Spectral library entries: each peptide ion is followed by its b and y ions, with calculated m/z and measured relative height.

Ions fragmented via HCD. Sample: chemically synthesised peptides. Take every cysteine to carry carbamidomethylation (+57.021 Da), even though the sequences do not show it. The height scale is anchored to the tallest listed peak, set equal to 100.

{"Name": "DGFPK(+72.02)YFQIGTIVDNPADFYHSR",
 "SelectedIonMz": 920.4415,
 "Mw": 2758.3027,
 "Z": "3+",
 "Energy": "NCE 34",
 "peak_mz": [173.056,175.119,262.151,320.124,399.210,496.733,553.754,562.273,709.342,824.369,895.406,992.458,1106.501,1220.600,1221.528,1320.597,1322.645,1433.681,1534.729,1591.750,1704.834],
 "y": [10,36,17,8,16,21,5,16,56,35,22,100,44,7,50,40,11,14,8,26,9],
 "assignment": ["b2","y1","y2","b3","y3","y8++","y9++","y4","y5","y6","y7","y8","y9","y20++","y10","y11","y22++","y12","y13","y14","y15"]}

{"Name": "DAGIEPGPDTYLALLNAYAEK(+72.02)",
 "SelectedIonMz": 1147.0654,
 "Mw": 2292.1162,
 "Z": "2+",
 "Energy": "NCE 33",
 "peak_mz": [187.071,244.093,348.177,357.177,419.214,486.219,640.294,653.314,767.357,880.441,993.525,1064.562,1936.954],
 "y": [21,100,19,39,28,12,14,12,45,30,29,19,14],
 "assignment": ["b2","b3","y2","b4","y3","b5","b7","y5","y6","y7","y8","y9","y17"]}

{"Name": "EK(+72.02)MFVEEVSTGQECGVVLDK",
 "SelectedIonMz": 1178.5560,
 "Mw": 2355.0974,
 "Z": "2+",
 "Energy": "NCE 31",
 "peak_mz": [147.113,262.140,330.166,375.224,461.206,474.292,552.771,573.361,608.275,626.792,630.382,707.343,836.386,874.922,965.428,1047.514,1047.990,1064.497,1104.535,1105.503,1151.529,1649.769],
 "y": [42,68,85,51,100,75,3,11,38,7,14,19,34,11,25,2,5,17,23,4,4,10],
 "assignment": ["y1","y2","b2","y3","b3","y4","y10++","y5","b4","b10++","y6","b5","b6","y16++","b7","y9","b18++","b8","y10","b19++","b9","y15"]}

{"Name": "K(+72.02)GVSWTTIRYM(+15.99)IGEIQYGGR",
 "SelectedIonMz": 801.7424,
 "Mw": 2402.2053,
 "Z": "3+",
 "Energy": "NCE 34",
 "peak_mz": [175.119,258.145,289.162,444.245,651.811,731.372,762.898,832.420,945.504,1264.668],
 "y": [26,3,5,3,1,100,3,4,7,3],
 "assignment": ["y1","b2","y3","b4","y11++","b6","b12++","b7","b8","b10"]}

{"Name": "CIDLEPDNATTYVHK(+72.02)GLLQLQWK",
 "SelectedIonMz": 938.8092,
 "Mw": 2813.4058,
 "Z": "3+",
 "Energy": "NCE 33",
 "peak_mz": [147.113,333.192,461.251,502.233,574.335,702.393,815.477,843.472,928.561,985.583,1092.576,1185.699,1213.639,1271.153,1322.758,1421.826,1584.890,1685.937,1786.985],
 "y": [36,64,16,38,27,20,15,7,7,63,100,27,9,10,71,33,17,9,21],
 "assignment": ["y1","y2","y3","b4","y4","y5","y6","y13++","y7","y8","y18++","y9","y20++","y21++","y10","y11","y12","y13","y14"]}

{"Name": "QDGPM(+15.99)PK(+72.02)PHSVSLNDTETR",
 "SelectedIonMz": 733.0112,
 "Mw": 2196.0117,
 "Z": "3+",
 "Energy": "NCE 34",
 "peak_mz": [175.119,244.093,276.167,506.257,629.805,678.331,735.327,826.916,848.411,935.443,977.470,1034.511,1121.543,1258.602,1355.655],
 "y": [69,24,30,40,17,50,30,62,32,78,15,32,64,16,100],
 "assignment": ["y1","b2","y2","y4","y11++","y12++","y6","y14++","y7","y8","y17++","y9","y10","y11","y12"]}

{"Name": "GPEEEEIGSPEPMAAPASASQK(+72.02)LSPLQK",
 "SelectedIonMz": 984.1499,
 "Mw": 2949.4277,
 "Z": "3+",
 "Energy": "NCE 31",
 "peak_mz": [147.113,275.171,284.124,343.216,413.167,443.274,485.308,507.303,542.209,550.819,572.340,671.252,685.424,713.899,784.336,841.357,885.540,898.982,928.389,1013.599,1025.442,1055.546,1100.631,1133.513,1154.485,1171.668,1258.700,1329.737,1338.639,1426.790,1524.652,1568.864],
 "y": [100,29,9,5,12,9,86,2,4,7,84,13,34,20,28,4,30,1,35,6,2,12,17,10,27,11,17,11,4,47,5,3],
 "assignment": ["y1","y2","b3","y6++","b4","y7++","y4","y8++","b5","y9++","y5","b6","y6","y13++","b7","b8","y7","y17++","b9","y8","b10","y20++","y9","b22++","b11","y10","y11","y12","b26++","y13","b15","y15"]}

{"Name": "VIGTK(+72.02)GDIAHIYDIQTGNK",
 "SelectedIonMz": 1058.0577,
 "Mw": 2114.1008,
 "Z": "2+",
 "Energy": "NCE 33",
 "peak_mz": [147.113,213.160,261.156,270.181,318.177,419.225,547.283,660.367,743.393,775.394,938.458,1051.542,1064.573,1177.658,1188.601,1259.638,1455.748,1544.770,1568.832],
 "y": [28,51,43,18,47,100,36,53,20,22,69,53,35,23,40,22,29,27,15],
 "assignment": ["y1","b2","y2","b3","y3","y4","y5","y6","b7","y7","y8","y9","b10","b11","y10","y11","b13","y14","b14"]}

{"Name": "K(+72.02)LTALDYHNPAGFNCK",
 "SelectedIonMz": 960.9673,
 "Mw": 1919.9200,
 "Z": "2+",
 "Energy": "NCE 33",
 "peak_mz": [147.113,314.207,415.255,486.292,625.276,1014.525,1128.568],
 "y": [45,67,100,26,13,20,35],
 "assignment": ["y1","b2","b3","b4","y5","b8","b9"]}

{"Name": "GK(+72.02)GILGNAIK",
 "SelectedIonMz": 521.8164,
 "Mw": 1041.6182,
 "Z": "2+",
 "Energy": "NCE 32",
 "peak_mz": [147.113,258.145,260.197,315.166,331.234,393.248,428.250,445.277,493.306,502.298,541.334,615.382,712.399,728.466,783.436,785.488,896.520],
 "y": [38,72,9,49,4,1,4,4,10,20,3,37,1,6,2,100,2],
 "assignment": ["y1","b2","y2","b3","y3","y8++","b4","y4","y9++","y5","b5","y6","b7","y7","b8","y8","b9"]}

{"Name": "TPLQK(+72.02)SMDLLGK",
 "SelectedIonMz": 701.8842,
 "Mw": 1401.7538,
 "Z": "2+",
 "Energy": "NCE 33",
 "peak_mz": [147.113,199.108,204.134,312.192,317.218,382.205,430.302,440.250,546.292,640.366,651.360,676.370,763.402,963.518,973.466,1086.550,1091.577,1204.661],
 "y": [100,43,93,41,33,12,25,30,10,22,38,14,62,59,32,18,41,28],
 "assignment": ["y1","b2","y2","b3","y3","y7++","y4","b4","y9++","b5","y11++","y6","y7","y8","b8","b9","y9","y10"]}